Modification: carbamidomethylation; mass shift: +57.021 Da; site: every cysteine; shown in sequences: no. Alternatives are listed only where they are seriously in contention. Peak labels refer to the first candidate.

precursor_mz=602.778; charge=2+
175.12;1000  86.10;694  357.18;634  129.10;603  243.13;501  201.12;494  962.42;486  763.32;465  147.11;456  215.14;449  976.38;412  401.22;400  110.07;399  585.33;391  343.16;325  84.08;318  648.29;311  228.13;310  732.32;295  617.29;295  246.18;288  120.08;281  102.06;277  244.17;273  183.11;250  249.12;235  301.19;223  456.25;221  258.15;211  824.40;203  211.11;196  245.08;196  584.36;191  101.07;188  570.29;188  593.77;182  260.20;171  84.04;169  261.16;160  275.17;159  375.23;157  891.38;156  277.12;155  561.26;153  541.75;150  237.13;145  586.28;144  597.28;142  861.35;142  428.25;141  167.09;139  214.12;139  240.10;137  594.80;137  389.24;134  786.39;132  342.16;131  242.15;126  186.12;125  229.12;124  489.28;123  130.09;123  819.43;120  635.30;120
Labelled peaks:
175.12,y1 +R
561.26,y5
648.29,y6 +S
763.32,y7 +D
891.38,y8 +Q
962.42,y9 +A
243.13,b2 +LE
215.14,a2
593.77,prec-H2O++
84.04,imm(E-H2O)
86.10,imm(L/I)
101.07,imm(Q)
102.06,imm(E)
Assignment: LEAQDSGEEAR (confidence 99%)
Elemental formula: C47H77N15O22
Theoretical neutral mass: 1203.5368 Da
Backbone bonds with an ion: 6 of 10
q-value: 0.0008
Protein match: Protein ELYS (AHCTF1, Q8WYP5)
Species: Homo sapiens
Observed mass: 1203.541 Da

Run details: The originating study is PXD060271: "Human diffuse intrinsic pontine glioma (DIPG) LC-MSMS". Organism: Homo sapiens. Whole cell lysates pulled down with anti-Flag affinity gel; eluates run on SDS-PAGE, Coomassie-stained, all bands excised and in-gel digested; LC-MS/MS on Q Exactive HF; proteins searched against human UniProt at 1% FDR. The protease here was trypsin. Fragment spectra were generated by HCD and measured on Q Exactive HF.